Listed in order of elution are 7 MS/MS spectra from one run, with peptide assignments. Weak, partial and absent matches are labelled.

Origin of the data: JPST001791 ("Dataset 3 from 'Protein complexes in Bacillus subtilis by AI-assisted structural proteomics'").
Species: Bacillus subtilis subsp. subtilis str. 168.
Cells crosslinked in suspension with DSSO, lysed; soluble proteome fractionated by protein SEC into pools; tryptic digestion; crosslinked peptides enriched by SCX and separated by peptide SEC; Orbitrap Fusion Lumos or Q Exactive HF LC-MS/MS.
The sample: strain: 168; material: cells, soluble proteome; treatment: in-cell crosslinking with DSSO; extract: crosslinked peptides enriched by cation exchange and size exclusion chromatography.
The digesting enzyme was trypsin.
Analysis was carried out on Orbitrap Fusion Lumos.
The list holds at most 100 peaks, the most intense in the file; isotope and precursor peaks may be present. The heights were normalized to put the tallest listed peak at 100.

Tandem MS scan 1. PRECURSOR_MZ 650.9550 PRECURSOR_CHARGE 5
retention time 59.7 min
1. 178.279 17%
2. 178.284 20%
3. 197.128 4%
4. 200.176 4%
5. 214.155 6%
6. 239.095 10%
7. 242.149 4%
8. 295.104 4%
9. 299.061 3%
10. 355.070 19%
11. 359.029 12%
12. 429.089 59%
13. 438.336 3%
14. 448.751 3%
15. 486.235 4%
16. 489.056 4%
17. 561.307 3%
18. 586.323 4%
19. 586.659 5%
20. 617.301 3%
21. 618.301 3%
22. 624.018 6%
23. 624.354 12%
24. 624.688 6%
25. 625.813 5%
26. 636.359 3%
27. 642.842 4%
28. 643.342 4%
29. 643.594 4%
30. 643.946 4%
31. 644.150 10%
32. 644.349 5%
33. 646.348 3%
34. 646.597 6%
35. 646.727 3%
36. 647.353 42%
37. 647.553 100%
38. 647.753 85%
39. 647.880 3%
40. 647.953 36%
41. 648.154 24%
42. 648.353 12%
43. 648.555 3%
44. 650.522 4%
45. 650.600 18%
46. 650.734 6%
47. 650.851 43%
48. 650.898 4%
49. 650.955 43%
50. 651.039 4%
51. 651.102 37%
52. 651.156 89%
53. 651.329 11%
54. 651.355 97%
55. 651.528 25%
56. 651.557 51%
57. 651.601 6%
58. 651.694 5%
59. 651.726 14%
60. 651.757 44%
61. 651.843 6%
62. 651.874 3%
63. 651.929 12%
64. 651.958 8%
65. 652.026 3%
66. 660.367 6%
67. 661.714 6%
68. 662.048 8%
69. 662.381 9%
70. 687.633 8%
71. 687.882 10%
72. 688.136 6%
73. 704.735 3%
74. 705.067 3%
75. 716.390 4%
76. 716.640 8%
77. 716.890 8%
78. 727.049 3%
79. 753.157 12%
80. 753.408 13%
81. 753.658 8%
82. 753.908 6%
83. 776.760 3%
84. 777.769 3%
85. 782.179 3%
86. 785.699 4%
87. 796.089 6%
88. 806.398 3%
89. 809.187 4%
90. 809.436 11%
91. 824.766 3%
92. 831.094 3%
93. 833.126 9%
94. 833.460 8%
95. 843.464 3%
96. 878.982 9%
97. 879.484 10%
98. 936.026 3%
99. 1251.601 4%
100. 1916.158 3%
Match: QIFDIHGLDTQIIAASIRHPQHVTEAALR, probability 90%
Bonds covered: 9 of 28 | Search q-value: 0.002 | Species: Bacillus subtilis
Fragment assignments:
| m/z | ion |
|---|---|
| 214.155 | a2 |
| 242.149 | b2 |
| 448.751 | y8++ |
| 486.235 | b4-H2O |
| 561.307 | y10++ |
| 586.323 | y16+++ |
| 586.659 | y16+++ iso1 |
| 624.018 | y17+++ |
| 624.354 | y17+++ iso1 |
| 624.688 | y17+++ iso2 |
| 625.813 | b11-H2O++ |
| 643.342 | y6-NH3 |
| 647.353 | prec-H2O^5 |
| 647.553 | prec-NH3^5 |
| 647.753 | prec-NH3^5 iso1 |
| 647.953 | prec-NH3^5 iso2 |
| 648.154 | prec-NH3^5 iso3 |
| 650.955 | prec^5 |
| 651.156 | prec^5 iso1 |
| 651.355 | prec^5 iso2 |
| 651.557 | prec^5 iso3 |
| 660.367 | y6 |
| 661.714 | y18+++ |
| 662.048 | y18+++ iso1 |
| 662.381 | y18+++ iso2 |
| 833.126 | y23+++ |
| 833.460 | y23+++ iso1 |
| 843.464 | y15++ |
| 878.982 | y16++ |
| 879.484 | y16++ iso1 |
| 1251.601 | b11-NH3 |

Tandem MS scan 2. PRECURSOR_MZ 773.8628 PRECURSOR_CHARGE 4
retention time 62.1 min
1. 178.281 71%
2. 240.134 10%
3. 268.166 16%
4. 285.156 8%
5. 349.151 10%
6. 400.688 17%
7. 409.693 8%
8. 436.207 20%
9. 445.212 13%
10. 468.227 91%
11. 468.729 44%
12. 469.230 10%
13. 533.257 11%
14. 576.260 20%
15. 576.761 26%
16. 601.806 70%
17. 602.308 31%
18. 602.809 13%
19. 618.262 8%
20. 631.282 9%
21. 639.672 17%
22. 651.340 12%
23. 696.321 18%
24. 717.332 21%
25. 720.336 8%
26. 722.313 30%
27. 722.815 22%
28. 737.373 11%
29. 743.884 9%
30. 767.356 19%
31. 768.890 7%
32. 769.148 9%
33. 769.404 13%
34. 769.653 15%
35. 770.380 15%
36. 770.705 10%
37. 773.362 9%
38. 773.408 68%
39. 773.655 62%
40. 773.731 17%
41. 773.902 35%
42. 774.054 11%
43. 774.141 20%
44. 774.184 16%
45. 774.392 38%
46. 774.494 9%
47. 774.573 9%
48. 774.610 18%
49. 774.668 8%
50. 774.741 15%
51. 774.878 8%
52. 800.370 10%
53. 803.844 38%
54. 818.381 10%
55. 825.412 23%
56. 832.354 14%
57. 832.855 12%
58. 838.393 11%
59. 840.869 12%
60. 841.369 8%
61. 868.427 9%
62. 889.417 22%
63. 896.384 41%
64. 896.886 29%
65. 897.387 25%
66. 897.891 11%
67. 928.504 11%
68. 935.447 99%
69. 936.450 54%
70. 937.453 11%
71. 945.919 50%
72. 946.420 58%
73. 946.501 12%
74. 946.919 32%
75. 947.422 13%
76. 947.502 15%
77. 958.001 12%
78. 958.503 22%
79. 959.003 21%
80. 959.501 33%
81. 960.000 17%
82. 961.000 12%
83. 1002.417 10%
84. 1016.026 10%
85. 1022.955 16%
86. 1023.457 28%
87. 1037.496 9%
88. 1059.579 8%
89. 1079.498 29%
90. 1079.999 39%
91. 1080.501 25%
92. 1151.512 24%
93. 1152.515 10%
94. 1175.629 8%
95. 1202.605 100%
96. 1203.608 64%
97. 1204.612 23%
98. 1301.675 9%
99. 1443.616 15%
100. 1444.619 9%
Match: unassigned

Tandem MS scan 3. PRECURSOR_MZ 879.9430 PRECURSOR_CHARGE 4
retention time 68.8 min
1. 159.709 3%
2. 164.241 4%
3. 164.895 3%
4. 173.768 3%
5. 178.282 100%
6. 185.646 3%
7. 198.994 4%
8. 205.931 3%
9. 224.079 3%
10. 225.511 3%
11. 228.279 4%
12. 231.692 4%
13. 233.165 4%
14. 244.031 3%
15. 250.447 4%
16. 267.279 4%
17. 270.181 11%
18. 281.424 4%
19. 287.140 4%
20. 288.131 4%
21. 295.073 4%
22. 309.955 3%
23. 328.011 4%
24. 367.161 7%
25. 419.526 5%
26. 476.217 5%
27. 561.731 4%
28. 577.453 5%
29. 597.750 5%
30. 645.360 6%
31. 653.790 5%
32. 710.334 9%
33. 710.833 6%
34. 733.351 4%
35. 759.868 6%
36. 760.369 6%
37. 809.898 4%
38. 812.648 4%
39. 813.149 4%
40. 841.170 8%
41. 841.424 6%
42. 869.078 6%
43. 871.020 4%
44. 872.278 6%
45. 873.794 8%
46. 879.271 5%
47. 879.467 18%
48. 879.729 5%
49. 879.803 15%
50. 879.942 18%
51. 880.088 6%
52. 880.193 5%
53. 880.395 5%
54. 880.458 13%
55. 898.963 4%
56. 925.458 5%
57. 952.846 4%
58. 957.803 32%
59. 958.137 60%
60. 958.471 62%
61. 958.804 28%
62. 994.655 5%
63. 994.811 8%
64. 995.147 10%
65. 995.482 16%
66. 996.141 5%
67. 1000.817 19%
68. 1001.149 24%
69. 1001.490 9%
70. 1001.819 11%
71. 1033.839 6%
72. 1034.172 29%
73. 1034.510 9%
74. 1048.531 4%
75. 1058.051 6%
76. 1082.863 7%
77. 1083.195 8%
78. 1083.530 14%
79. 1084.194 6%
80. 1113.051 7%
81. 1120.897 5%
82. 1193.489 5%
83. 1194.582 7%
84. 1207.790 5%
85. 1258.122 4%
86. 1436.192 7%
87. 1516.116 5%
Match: no confident match

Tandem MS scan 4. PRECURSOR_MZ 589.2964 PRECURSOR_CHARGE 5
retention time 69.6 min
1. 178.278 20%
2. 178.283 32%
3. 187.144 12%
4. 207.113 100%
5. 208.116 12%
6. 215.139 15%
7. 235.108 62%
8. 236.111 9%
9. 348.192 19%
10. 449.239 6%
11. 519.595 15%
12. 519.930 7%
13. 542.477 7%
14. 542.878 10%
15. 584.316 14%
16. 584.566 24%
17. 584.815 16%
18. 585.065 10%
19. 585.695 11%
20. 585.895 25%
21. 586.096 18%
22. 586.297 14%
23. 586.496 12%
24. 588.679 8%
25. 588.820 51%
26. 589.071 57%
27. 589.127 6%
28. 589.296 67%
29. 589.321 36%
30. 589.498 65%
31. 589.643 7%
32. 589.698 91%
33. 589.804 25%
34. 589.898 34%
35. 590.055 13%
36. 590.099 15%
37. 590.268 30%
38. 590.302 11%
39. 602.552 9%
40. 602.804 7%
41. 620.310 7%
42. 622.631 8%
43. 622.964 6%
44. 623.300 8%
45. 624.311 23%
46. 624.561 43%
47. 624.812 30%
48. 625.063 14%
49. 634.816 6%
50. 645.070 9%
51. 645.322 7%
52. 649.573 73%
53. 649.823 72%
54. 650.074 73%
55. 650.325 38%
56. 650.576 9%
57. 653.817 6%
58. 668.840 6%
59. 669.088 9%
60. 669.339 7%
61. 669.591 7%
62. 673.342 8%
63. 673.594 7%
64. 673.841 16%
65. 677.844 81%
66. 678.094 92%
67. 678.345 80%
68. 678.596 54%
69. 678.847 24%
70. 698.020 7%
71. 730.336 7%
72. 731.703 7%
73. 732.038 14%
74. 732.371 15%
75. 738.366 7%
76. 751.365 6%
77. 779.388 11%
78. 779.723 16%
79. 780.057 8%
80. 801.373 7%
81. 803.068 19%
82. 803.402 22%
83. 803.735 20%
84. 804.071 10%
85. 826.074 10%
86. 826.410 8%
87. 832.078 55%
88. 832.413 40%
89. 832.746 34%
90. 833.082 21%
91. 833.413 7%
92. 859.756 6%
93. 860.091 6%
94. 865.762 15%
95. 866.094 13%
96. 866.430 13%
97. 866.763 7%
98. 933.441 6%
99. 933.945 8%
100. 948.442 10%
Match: unknown

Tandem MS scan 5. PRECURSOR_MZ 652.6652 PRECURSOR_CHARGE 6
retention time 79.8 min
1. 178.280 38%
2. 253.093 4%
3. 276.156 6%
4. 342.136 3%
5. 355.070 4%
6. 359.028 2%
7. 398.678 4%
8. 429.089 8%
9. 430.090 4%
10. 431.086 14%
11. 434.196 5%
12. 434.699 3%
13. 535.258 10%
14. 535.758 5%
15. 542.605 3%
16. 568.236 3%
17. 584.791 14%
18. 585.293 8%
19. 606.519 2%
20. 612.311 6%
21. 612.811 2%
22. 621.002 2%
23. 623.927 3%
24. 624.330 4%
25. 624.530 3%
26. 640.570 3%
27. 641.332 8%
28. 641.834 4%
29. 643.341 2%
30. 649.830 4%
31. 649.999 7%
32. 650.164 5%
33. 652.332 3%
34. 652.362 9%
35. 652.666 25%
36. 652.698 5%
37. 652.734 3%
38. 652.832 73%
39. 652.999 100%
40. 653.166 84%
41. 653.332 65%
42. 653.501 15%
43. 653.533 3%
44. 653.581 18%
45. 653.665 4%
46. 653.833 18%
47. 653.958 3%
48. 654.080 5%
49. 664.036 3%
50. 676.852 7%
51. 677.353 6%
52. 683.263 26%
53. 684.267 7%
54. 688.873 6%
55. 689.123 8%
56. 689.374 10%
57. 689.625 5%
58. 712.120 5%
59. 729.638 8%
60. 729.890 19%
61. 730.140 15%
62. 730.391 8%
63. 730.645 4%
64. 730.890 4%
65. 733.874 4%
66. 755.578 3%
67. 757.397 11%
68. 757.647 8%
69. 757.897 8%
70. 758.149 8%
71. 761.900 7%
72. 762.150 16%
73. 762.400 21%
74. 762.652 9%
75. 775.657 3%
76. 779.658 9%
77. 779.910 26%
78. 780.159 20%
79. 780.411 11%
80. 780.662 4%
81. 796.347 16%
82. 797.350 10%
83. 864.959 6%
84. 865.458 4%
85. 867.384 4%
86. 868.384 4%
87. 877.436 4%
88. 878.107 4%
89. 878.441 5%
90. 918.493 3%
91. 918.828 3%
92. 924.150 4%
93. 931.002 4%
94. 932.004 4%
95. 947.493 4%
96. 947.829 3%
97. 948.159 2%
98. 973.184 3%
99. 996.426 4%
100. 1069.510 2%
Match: DHSLDDLAEYFQTHHIKPLALNALVFFNNRDEK, probability 90%
Bonds covered: 13 of 32 | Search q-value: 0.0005 | Species: Bacillus subtilis
Fragment assignments:
| m/z | ion |
|---|---|
| 253.093 | b2 |
| 276.156 | y2 |
| 342.136 | b6++ |
| 398.678 | b7++ |
| 434.196 | b8++ |
| 434.699 | b8++ iso1 |
| 535.258 | y8++ |
| 535.758 | y8++ iso1 |
| 568.236 | b5 |
| 584.791 | y9++ |
| 585.293 | y9++ iso1 |
| 621.002 | y16+++ |
| 641.332 | y10++ |
| 641.834 | y10++ iso1 |
| 649.830 | prec-NH3^6 |
| 649.999 | prec-NH3^6 iso1 |
| 650.164 | prec-NH3^6 iso2 |
| 652.666 | prec^6 |
| 652.832 | prec^6 iso1 |
| 652.999 | prec^6 iso2 |
| 653.166 | prec^6 iso3 |
| 676.852 | y11++ |
| 677.353 | y11++ iso1 |
| 683.263 | b6 |
| 684.267 | b6 iso1 |
| 733.874 | y12++ |
| 796.347 | b7 |
| 797.350 | b7 iso1 |
| 867.384 | b8 |
| 868.384 | b8 iso1 |
| 877.436 | b23+++ |
| 931.002 | y16++ |
| 996.426 | b9 |
| 1069.510 | y8 |

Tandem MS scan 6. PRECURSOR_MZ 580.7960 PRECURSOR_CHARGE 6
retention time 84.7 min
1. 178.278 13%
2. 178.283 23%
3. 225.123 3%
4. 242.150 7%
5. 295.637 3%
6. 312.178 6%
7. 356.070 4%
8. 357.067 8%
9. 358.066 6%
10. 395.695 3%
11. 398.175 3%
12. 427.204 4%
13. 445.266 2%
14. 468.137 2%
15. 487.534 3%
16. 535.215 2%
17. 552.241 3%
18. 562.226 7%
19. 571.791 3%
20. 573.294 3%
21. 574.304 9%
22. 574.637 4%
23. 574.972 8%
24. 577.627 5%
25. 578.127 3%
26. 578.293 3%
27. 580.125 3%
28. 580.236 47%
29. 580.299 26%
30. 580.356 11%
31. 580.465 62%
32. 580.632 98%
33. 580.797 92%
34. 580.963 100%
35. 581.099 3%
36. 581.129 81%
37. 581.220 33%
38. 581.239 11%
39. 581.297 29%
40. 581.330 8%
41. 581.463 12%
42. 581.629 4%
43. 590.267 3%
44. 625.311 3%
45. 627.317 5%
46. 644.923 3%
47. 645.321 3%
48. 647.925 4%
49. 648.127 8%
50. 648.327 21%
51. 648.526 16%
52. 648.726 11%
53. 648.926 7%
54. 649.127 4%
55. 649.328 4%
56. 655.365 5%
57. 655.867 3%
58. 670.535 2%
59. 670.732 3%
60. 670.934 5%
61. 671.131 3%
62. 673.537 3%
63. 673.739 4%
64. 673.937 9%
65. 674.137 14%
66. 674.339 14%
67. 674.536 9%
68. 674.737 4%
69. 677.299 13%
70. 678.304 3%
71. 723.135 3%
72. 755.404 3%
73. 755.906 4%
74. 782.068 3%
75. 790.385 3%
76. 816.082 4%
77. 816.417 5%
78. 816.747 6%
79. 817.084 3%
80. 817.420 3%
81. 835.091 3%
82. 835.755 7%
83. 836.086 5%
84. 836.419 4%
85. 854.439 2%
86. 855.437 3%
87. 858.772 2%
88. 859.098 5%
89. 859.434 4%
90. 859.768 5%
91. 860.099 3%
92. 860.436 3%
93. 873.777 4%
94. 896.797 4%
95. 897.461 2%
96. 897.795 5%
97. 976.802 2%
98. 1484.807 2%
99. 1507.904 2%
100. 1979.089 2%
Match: unknown

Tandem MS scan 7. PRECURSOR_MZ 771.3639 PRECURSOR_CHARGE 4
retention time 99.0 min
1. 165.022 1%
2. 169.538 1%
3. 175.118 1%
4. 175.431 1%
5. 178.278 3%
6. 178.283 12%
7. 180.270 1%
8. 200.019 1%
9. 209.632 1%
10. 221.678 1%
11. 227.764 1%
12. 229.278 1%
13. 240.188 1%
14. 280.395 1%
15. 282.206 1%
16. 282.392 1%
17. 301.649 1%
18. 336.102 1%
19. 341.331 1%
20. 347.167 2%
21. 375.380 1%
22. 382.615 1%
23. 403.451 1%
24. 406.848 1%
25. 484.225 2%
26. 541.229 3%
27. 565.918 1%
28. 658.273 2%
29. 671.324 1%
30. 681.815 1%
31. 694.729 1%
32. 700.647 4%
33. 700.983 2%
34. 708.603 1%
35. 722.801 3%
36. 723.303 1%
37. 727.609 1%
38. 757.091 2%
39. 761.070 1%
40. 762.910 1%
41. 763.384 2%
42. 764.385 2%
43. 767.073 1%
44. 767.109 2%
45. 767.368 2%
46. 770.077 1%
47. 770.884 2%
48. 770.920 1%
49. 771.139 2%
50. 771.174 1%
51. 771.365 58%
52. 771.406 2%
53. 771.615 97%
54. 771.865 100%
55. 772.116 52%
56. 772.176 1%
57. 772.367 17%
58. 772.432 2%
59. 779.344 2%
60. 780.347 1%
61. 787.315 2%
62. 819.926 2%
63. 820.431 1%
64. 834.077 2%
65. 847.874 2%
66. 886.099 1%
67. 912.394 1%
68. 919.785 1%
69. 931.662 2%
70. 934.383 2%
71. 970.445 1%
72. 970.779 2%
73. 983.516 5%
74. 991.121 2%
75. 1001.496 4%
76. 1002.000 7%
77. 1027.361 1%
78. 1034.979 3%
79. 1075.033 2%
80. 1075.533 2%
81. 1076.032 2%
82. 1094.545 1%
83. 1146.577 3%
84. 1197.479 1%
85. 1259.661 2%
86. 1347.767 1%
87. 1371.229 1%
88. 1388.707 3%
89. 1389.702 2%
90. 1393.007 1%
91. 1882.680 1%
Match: LADRPTTLDYIEHLFTDFFEC[+71.0371]HGDR, probability 90%
Species: Bacillus subtilis
Fragment assignments:
| m/z | ion |
|---|---|
| 175.118 | y1 |
| 347.167 | y3 |
| 484.225 | y4 |
| 541.229 | y8++ |
| 658.273 | y5 |
| 700.647 | y16+++ |
| 700.983 | y16+++ iso1 |
| 722.801 | y11++ |
| 723.303 | y11++ iso1 |
| 763.384 | b13++ |
| 767.109 | prec-NH3++++ |
| 771.365 | prec++++ |
| 771.615 | prec++++ iso1 |
| 771.865 | prec++++ iso2 |
| 772.116 | prec++++ iso3 |
| 779.344 | y12++ |
| 787.315 | y6 |
| 819.926 | b14++ |
| 820.431 | b14++ iso1 |
| 847.874 | y13++ |
| 912.394 | y14++ |
| 934.383 | y7 |
| 983.516 | b9 |
| 1001.496 | b17++ |
| 1002.000 | b17++ iso1 |
| 1075.033 | b18++ |
| 1075.533 | b18++ iso1 |
| 1076.032 | b18++ iso2 |
| 1146.577 | b10 |
| 1259.661 | b11 |
| 1388.707 | b12 |
| 1389.702 | b12 iso1 |